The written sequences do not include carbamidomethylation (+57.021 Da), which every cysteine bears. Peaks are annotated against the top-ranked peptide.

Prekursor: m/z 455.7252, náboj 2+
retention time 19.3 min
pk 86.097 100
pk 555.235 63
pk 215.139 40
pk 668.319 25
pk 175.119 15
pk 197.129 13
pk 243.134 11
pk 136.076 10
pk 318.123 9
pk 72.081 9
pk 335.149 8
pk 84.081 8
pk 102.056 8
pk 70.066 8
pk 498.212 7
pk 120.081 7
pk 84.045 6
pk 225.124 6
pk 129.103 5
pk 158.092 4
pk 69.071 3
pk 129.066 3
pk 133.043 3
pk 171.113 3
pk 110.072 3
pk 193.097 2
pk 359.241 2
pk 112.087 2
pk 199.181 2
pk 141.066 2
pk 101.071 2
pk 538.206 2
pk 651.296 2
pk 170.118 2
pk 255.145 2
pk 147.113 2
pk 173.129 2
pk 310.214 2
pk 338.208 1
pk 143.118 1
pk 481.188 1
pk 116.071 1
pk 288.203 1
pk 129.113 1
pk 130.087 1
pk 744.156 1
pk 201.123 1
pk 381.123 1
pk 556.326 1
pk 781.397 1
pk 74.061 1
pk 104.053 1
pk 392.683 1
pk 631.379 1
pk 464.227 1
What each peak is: 175.12 [y1 +R]; 335.15 [y2 +C]; 498.21 [y3 +Y]; 555.24 [y4 +G]; 668.32 [y5 +I]; 781.40 [y6 +L]; 243.13 [b2 +EL]; 158.09 [y1-NH3]; 318.12 [y2-NH3]; 481.19 [y3-NH3]; 538.21 [y4-NH3]; 651.30 [y5-NH3]; 225.12 [b2-H2O]; 338.21 [b3-H2O]; 102.06 [a1]; 215.14 [a2]; 143.12 [int(IG-CO)]; 171.11 [int(IG)]; 381.12 [int(GYC)]; 84.05 [Imm-E-H2O]; 86.10 [Imm-L/I]; 112.09 [Imm-R-NH3]; 129.11 [Imm-R]; 133.04 [Imm-C(cam)]; 136.08 [Imm-Y]
Match: ELIGYCR
Confidence: firm, 99%
Alternative assignments: none
PTMs: only the fixed ones | Elemental formula: C39H63N11O12S | Intensity explained: 79% | Backbone bonds with an ion: 6 of 6 | Precursor neutral mass: 909.436 Da

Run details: The sample is from Toxoplasma gondii RH. The sample: strain: RH TIR1; material: tachyzoites grown in human foreskin fibroblasts; genotype: parental (RHTIR1); treatment: no auxin (IAA); time: 48 h post-infection; extract: anti-HA immunoprecipitate. Proteolysis: trypsin. Fragment spectra were generated by HCD and measured on Q Exactive HF.